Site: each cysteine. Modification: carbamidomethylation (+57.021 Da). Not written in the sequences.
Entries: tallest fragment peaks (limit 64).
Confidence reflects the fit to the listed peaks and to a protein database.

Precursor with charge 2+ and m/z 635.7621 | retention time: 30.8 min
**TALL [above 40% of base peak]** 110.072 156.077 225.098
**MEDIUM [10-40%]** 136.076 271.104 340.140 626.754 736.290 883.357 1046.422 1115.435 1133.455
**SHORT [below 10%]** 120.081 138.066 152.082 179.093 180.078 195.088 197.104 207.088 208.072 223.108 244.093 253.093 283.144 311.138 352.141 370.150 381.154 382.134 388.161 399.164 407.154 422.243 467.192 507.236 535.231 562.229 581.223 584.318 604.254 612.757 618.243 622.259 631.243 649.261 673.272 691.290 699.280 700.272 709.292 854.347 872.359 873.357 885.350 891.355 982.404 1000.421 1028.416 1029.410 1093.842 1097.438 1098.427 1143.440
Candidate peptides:
1. HSYFSSYQDH 99%
Error: +3.6 ppm | Matched intensity: 87% | Bonds covered: 9 of 9 | Protein: Deoxyribonuclease-2-beta (DNASE2B, Q8WZ79) | Residues: 296-305 | Precursor neutral mass: 1269.510 Da
Fragment assignments: {"y1": 156.077, "y2": 271.104, "y3": 399.164, "y4": 562.229, "y5": 649.261, "y6": 736.290, "y7": 883.357, "y8": 1046.422, "y9": 1133.455, "b2": 225.098, "b3": 388.161, "b4": 535.231, "b5": 622.259, "b6": 709.292, "b7": 872.359, "b8": 1000.421, "b9": 1115.435, "y1-H2O": 138.066, "y2-H2O": 253.093, "y3-H2O": 381.154, "y3-NH3": 382.134, "y5-H2O": 631.243, "y8-H2O": 1028.416, "b2-H2O": 207.088, "b3-H2O": 370.150, "b5-H2O": 604.254, "b6-H2O": 691.290, "b7-H2O": 854.347, "b8-H2O": 982.404, "b9-H2O": 1097.438, "b9-NH3": 1098.427, "a2": 197.104, "a4": 507.236, "precursor-H2O^2+": 626.754, "int QD": 244.093, "int YF-CO": 283.144, "int YF": 311.138, "int YQD": 407.154, "H immonium": 110.072, "F immonium": 120.081, "Y immonium": 136.076, "y8-H2O isotope": 1029.410}

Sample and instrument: The analysed material came from Homo sapiens. Ion dissociation was performed by HCD.